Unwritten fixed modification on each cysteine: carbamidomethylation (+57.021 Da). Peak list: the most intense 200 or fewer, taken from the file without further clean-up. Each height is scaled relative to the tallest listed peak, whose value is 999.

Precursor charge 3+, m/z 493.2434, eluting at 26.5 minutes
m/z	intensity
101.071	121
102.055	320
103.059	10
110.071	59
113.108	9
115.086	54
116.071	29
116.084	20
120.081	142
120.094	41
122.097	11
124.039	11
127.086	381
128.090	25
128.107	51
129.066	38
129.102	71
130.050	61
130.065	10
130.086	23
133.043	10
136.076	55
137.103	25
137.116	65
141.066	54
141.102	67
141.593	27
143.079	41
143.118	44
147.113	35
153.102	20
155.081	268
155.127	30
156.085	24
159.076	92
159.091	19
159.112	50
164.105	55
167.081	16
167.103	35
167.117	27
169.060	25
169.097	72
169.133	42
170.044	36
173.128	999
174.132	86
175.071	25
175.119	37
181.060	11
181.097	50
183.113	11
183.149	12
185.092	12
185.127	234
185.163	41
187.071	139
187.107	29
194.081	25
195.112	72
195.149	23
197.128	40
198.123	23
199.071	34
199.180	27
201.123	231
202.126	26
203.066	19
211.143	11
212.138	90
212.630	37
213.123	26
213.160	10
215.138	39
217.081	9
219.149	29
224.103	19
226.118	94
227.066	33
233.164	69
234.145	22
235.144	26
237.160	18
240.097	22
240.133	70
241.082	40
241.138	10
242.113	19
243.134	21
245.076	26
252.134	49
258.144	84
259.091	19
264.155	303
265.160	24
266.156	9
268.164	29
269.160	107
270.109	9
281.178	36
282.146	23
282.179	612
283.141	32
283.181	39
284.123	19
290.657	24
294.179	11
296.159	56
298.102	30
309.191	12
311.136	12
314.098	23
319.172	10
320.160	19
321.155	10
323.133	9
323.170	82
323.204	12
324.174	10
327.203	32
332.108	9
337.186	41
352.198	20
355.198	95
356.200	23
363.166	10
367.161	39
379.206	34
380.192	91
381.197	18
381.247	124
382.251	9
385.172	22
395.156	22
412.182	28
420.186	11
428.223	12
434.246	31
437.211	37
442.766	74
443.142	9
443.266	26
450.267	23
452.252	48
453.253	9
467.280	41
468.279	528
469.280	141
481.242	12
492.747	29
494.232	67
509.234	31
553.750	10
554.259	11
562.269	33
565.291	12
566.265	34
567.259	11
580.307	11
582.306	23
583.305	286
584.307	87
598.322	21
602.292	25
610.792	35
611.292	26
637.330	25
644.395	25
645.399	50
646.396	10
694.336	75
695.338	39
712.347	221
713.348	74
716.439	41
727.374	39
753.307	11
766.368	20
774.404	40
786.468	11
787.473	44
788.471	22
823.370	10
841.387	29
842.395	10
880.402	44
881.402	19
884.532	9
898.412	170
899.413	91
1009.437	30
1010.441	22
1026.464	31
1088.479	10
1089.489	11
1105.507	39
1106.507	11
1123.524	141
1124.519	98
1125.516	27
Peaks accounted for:
185.127  y1 +R[+10.0083]
282.179  y2 +P
141.593  y2^2
381.247  y3 +V
468.279  y4 +S
583.305  y5 +D
712.347  y6 +E
841.387  y7 +E
898.412  y8 +G
1026.464  y9 +Q
1123.524  y10 +P
562.269  y10^2
610.792  y11^2 +P
201.123  b2 +SL
258.144  b3 +G
355.198  b4 +P
452.252  b5 +P
580.307  b6 +Q
637.330  b7 +G
766.368  b8 +E
167.117  y1-H2O
450.267  y4-H2O
565.291  y5-H2O
694.336  y6-H2O
880.402  y8-H2O
1009.437  y9-NH3
1105.507  y10-H2O
553.750  y10-NH3^2
183.113  b2-H2O
240.133  b3-H2O
337.186  b4-H2O
173.128  a2
327.203  a4
127.086  GP-CO internal
155.081  GP internal
159.076  GE-CO internal
159.112  SV-CO internal
169.060  GE-H2O internal
169.097  SV-H2O internal
169.133  VP-CO internal
175.071  DS-CO internal
187.071  GE internal
187.107  SV internal
195.112  PP internal
197.128  VP internal
198.123  PQ-CO internal
203.066  DS internal
217.081  ED-CO internal
226.118  PQ internal
227.066  ED-H2O internal
241.082  EE-H2O internal
245.076  ED internal
252.134  GPP internal
259.091  EE internal
268.164  LGP internal
283.141  PQG internal
314.098  EDS-H2O internal
323.170  PPQ internal
332.108  EDS internal
380.192  GPPQ internal
412.182  PQGE internal
509.234  PPQGE internal
101.071  imm(Q)
102.055  imm(E)
103.059  imm(E)+i
128.090  GP-CO internal+i
156.085  GP internal+i
174.132  a2+i
202.126  b2+i
241.138  b3-H2O+i
283.181  y2+i
324.174  PPQ internal+i
356.200  b4+i
381.197  GPPQ internal+i
382.251  y3+i
453.253  b5+i
469.280  y4+i
584.307  y5+i
611.292  y11^2+i
695.338  y6-H2O+i
713.348  y6+i
842.395  y7+i
881.402  y8-H2O+i
899.413  y8+i
1010.441  y9-NH3+i
1106.507  y10-H2O+i
1124.519  y10+i
1125.516  y10+2i
Leading candidate: SLGPPQGEEDSVPR[+10.0083], 99%
Mods: a heavy SILAC label on R14
Elemental formula: C55[13C]6H98N14[15N]4O24
Source protein: DNA-dependent protein kinase catalytic subunit (PRKDC, P78527)
Position in protein: 2107-2120
Organism: Homo sapiens
Residues the ladder does not order: S1-L2

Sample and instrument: The origin of the sample is Homo sapiens. Experimental condition: strain: HEK293T; material: nuclear extract pull-down; extract: mononucleosome pull-down, in-gel digest; bait: H2AK119ub1 mononucleosome and unmodified H2A mononucleosome mixed. Digestion was done with trypsin. Tandem mass spectra were obtained on Q Exactive by means of HCD fragmentation.